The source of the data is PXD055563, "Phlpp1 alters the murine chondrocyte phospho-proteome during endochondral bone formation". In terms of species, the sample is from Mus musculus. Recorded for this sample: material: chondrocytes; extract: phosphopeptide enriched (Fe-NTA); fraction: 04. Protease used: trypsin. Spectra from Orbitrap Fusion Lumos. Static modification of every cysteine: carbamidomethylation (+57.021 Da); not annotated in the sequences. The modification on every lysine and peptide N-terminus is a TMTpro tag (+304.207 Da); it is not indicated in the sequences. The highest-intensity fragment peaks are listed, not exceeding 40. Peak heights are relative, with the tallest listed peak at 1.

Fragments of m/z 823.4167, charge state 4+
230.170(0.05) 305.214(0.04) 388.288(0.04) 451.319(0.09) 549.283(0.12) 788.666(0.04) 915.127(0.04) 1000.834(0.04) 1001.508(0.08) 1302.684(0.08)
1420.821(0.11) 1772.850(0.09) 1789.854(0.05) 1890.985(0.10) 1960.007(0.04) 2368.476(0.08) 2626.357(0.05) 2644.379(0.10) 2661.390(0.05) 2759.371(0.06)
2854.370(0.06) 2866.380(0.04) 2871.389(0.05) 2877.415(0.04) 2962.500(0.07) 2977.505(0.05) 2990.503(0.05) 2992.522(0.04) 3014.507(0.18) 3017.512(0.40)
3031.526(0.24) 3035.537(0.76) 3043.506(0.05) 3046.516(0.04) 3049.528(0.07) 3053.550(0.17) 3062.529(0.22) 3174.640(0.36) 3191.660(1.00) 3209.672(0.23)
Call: EDQRFPRS(ph)PEEDQQAFRPLEK (0.90)
Modified residues: phosphorylation on S8; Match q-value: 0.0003; Protein: Nestin (Nes, Q6P5H2); Taxon: Mus musculus; Neutral mass: 3289.638 Da; Stretches of unproven order: E1-D2, Q3-S8, P9-D12, Q13-E20
Ions assigned:
mz,ion
549.283,b2+
1420.821,y9+
1890.985,y13+
2644.379,y19-H3PO4+
451.319,y1+
1772.850,b12-H3PO4+
1302.684,b8-H3PO4+
2759.371,y20-H3PO4+
1960.007,y14-H3PO4+
305.214,intact tag